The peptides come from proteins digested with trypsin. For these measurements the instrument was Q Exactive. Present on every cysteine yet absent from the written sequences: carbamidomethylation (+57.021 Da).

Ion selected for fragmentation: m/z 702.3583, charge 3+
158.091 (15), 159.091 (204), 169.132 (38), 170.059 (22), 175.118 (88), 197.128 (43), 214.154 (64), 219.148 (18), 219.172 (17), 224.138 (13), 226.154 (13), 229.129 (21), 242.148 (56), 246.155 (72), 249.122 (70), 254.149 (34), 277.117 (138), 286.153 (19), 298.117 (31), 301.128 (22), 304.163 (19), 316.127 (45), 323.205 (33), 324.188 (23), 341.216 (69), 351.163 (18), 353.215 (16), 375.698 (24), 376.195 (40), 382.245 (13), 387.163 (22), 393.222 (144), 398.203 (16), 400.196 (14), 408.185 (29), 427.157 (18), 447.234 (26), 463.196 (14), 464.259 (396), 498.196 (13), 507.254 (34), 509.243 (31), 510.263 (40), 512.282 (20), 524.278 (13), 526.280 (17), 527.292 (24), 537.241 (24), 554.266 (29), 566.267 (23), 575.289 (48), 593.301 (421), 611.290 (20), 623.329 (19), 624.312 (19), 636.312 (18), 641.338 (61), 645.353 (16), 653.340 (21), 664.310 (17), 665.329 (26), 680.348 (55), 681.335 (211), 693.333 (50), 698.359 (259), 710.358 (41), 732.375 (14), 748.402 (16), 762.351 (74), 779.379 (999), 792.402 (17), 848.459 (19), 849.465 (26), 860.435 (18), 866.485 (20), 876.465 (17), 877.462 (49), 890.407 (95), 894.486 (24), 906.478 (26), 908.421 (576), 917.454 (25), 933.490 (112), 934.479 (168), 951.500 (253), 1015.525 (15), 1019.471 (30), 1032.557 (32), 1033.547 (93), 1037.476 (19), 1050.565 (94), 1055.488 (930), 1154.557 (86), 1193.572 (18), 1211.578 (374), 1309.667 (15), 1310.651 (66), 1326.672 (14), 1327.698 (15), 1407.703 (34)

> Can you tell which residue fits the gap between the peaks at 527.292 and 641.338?
The observed gap, 114.046, agrees with the residue mass of asparagine (N), 114.043.

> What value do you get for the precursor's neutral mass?
With 1.00728 as the proton mass, (m/z − 1.00728) × 3 = 2104.053 Da.

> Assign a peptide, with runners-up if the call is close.
QIVWNGPVGVFEWEAFAR (prob. 99%)

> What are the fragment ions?
158.09 [y1-NH3]; 159.09 [imm W]; 169.13 [int. PV-CO]; 175.12 [y1]; 197.13 [int. PV]; 214.15 [a2]; 224.14 [b2-H2O]; 229.13 [y2-NH3]; 242.15 [b2]; 246.16 [y2]; 249.12 [int. FE-CO]; 254.15 [int. GPV]; 277.12 [int. FE]; 286.15 [int. VW]; 298.12 [int. EW-H2O]; 301.13 [int. WN]; 304.16 [int. GVF]; 316.13 [int. EW]; 323.21 [b3-H2O]; 324.19 [b3-NH3]; 341.22 [b3]; 353.22 [int. PVGV]; 376.20 [y3-NH3]; 387.16 [int. WEA]; 393.22 [y3]; 400.20 [int. VWN]; 447.23 [y4-NH3]; 463.20 [int. FEW]; 464.26 [y4]; 510.26 [b4-NH3]; 527.29 [b4]; 575.29 [y5-H2O]; 593.30 [y5]; 623.33 [b5-H2O]; 624.31 [b5-NH3]; 641.34 [b5]; 680.35 [b6-H2O]; 681.34 [b6-NH3]; 698.36 [b6]; 762.35 [y6-NH3]; 779.38 [y6]; 866.49 [a8]; 876.47 [b8-H2O]; 890.41 [y7-H2O]; 894.49 [b8]; 908.42 [y7]; 933.49 [b9-H2O]; 934.48 [b9-NH3]; 951.50 [b9]; 1032.56 [b10-H2O]; 1033.55 [b10-NH3]; 1037.48 [y8-H2O]; 1050.57 [b10]; 1055.49 [y8]; 1154.56 [y9]; 1193.57 [y10-H2O]; 1211.58 [y10]; 1310.65 [y11]; 1326.67 [b12]; 1407.70 [y12]

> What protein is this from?
Phosphoglycerate kinase 1 (PGK1, P00558), residues 333 to 350.

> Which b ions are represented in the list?
b2, b3, b4, b5, b6, b8, b9, b10 and b12.

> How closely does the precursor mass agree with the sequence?
The theoretical value, m/z 702.3583, yields a relative error of 0.0 ppm.